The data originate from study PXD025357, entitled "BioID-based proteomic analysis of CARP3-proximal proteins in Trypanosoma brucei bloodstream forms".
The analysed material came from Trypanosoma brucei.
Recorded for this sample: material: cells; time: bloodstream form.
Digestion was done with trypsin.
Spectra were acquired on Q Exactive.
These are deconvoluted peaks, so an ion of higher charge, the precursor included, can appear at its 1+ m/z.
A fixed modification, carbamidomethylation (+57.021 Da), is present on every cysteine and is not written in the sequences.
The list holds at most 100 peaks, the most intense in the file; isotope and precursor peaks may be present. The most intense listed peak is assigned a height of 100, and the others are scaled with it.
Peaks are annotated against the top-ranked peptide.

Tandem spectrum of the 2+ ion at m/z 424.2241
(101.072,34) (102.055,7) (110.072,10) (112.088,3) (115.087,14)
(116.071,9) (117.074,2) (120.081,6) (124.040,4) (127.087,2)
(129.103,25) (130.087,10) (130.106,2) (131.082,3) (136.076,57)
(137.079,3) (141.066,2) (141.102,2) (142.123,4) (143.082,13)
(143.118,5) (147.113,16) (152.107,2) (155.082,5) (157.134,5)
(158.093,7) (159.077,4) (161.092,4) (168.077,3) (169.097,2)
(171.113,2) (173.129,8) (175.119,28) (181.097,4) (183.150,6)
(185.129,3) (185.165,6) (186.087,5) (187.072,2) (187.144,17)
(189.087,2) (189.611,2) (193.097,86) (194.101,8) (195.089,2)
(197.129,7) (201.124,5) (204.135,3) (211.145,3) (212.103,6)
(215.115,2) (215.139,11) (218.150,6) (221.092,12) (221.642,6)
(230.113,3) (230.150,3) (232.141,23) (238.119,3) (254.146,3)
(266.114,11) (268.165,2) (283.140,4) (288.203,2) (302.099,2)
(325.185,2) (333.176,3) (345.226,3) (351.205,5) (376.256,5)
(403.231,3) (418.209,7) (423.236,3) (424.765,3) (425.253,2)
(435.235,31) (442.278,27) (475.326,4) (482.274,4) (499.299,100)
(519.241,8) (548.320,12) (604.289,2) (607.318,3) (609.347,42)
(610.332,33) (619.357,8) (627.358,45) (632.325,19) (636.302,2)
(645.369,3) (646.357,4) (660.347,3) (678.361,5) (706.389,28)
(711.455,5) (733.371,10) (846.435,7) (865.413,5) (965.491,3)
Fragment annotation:
175.119 → y(1)
232.141 → y(2)
345.226 → y(3)
442.278 → y(4)
221.642 → y(4)(2+)
499.299 → y(5)
627.358 → y(6)
221.092 → b(2)
158.093 → y(1)-NH3
215.115 → y(2)-NH3
482.274 → y(5)-NH3
610.332 → y(6)-NH3
193.097 → a(2)
127.087 → internal-GP-CO
143.118 → internal-LG-CO
155.082 → internal-GP
171.113 → internal-LG
183.150 → internal-PL-CO
186.087 → internal-QG
211.145 → internal-PL
268.165 → internal-GPL
283.140 → internal-QGP
325.185 → internal-GPLG
101.072 → immonium Q
112.088 → immonium R-NH3
136.076 → immonium Y
137.079 → immonium Y+i
194.101 → a(2)+i
Top hit: GYQGPLGR
ID confidence: very high
Formula: C37H58N12O11; Mass error: -1.4 ppm; Share of listed intensity explained: 51%; Cleavages seen: 6 of 7; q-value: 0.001; Protein match: PAB1-binding protein 1 (PBP1, Q57UZ7); Location: 405-412; Precursor neutral mass: 846.434 Da; Order not shown by the fragments: G1-Y2